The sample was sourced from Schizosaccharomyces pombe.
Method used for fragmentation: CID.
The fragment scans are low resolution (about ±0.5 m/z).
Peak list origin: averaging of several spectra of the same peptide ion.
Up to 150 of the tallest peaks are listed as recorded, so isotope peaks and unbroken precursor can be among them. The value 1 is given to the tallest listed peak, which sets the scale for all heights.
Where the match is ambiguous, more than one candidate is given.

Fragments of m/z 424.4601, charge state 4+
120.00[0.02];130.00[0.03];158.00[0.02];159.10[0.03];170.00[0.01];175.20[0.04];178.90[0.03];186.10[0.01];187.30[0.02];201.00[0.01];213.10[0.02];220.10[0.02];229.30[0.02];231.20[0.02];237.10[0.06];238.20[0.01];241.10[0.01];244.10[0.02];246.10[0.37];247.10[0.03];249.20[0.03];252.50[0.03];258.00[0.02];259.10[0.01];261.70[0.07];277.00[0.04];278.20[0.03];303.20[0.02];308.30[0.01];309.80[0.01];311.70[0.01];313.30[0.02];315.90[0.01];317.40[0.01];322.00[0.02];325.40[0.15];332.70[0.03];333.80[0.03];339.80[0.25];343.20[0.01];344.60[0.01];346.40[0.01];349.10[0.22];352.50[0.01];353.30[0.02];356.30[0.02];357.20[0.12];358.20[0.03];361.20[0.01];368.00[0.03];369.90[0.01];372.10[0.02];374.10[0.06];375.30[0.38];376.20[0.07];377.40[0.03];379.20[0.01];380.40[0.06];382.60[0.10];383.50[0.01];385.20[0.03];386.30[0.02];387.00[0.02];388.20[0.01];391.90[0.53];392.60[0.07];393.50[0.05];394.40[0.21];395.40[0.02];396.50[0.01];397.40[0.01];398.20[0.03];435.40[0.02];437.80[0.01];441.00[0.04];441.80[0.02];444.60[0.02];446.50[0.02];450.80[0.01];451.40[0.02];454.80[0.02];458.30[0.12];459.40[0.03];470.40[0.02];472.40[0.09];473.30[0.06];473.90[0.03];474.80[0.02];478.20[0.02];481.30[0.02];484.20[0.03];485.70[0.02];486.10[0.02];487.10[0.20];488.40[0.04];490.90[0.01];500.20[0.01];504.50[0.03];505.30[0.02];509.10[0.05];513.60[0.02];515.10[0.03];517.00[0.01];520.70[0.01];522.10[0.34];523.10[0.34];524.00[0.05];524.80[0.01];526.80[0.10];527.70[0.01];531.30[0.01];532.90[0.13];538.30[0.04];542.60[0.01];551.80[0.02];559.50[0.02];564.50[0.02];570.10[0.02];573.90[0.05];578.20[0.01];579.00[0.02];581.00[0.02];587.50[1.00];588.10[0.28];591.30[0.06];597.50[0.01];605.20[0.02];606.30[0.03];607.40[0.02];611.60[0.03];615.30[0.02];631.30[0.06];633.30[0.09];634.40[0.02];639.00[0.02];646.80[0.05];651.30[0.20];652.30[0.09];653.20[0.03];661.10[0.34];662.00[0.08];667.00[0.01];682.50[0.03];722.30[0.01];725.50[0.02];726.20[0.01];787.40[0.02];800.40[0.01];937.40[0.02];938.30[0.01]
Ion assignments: y1 +R 175.20; y2 +A 246.10; y3 +E 375.30; y4 +F 522.10; y5 +E 651.30; y12³⁺ 532.90; b2 +VH 237.10; b3 +H 374.10; b6 +LYH 787.40; b6²⁺ 394.40; b9²⁺ +WAE 587.50; b9³⁺ 391.90; y5-H2O 633.30; b7³⁺ or b5²⁺ 325.40; b8³⁺ or y8³⁺ 349.10; y3-H2O or b3-NH3 357.20; b10²⁺ or y10²⁺ 661.10; imm. W 159.10; y3 isotope 376.20; y5-H2O isotope 634.40; y5 isotope 652.30
Shortlist:
#1 VHHLYHWAEFEAR (99%)
Modifications: none; Theoretical neutral mass: 1693.8114 Da; Share of listed intensity explained: 51%; Bonds covered: 9 of 12; From protein: Adenylosuccinate synthetase (ade2, Q02787); Protein positions: 161-173; Organism: Schizosaccharomyces pombe; Order not fixed by the main ion series: L4-H6, W7-A8